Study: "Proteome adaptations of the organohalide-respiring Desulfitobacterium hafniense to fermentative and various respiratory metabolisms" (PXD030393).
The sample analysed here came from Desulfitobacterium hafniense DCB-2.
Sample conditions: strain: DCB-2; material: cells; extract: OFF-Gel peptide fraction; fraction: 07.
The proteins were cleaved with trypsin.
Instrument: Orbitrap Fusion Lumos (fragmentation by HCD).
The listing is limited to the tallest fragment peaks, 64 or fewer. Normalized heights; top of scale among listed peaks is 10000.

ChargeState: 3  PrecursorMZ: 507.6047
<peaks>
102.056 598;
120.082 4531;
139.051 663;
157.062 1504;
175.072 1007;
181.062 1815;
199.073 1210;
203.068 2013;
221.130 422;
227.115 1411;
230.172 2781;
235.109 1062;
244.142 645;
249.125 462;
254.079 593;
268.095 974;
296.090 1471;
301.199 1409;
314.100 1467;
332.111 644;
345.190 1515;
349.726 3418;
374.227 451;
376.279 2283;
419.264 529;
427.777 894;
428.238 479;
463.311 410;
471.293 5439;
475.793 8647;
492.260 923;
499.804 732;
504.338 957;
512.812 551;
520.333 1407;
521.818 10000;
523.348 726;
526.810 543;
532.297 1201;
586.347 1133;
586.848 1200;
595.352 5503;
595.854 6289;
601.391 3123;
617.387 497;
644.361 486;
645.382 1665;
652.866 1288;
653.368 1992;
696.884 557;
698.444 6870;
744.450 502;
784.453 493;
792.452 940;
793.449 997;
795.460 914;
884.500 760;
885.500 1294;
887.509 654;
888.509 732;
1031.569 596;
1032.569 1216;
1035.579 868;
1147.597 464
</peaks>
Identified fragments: 376.279: y1, 504.338: y2, 601.391: y3, 301.199: y3 2+, 698.444: y4, 349.726: y4 2+, 427.777: y5 2+, 471.293: y6 2+, 521.818: y7 2+, 595.352: y8 2+, 652.866: y9 2+, 332.111: b3, 419.264: y5-NH3 2+, 512.812: y7-H2O 2+, 586.347: y8-H2O 2+, 199.073: b2-H2O, 314.100: b3-H2O, 102.056: a1, 175.072: int(SD-CO), 203.068: int(SD), 221.130: int(FT-CO), 244.142: int(SR), 249.125: int(FT), 345.190: int(TSR), 492.260: int(FTSR), 120.082: imm. F, 230.172: whole tag, 586.848: y8-H2O 2+ isotope, 595.854: y8 2+ isotope, 653.368: y9 2+ isotope
Peptide: (+42.01)-SSDFTSRPPQK(+229.16) (0.99)
Modified residues: acetylation on the N-terminus and a TMT 6/10/11-plex tag on K11
Monoisotopic mass: 1519.7834 Da
Bond coverage: 9 of 10
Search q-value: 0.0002
Source protein: 1,4-dihydroxy-2-naphthoate octaprenyltransferase (menA, B8FT22)
Neutral mass: 1519.792 Da
Order not fixed by the main ion series: S1-S2